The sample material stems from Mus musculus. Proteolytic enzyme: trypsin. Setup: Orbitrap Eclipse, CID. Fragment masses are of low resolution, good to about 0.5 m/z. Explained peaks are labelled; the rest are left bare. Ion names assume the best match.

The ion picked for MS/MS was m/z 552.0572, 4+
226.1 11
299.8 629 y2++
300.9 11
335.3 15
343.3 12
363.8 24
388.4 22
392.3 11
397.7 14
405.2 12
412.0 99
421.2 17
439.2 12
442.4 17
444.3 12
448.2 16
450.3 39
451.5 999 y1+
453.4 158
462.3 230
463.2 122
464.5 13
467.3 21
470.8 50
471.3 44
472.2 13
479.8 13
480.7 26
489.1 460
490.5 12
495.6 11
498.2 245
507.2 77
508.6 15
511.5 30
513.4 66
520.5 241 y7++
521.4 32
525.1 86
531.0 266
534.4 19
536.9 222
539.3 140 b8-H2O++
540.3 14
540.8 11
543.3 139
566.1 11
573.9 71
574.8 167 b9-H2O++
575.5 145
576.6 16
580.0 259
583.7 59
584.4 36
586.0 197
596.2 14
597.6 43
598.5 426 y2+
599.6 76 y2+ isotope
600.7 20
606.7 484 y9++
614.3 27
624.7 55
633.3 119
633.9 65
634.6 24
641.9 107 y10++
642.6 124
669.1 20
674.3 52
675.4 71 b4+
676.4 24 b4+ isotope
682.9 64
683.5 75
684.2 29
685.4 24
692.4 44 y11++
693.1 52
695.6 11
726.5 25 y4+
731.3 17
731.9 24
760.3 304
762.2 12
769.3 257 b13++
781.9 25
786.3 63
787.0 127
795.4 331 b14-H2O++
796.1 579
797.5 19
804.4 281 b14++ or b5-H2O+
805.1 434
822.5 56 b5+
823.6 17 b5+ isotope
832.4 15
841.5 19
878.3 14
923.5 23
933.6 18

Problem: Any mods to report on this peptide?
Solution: Yes. Modification entry: a TMTpro tag on the N-terminus and a TMTpro tag on K16.

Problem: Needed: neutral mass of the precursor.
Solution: 2204.200 Da [(m/z − 1.00728) × 4].

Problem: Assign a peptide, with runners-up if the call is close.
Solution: [TMTpro]-SAPDFTATAVVDGAFK[TMTpro] (confidence 0.99)

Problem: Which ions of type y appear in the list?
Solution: y1, y2, y4, y7, y9, y10 and y11.

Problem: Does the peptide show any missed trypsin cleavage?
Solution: No missed sites.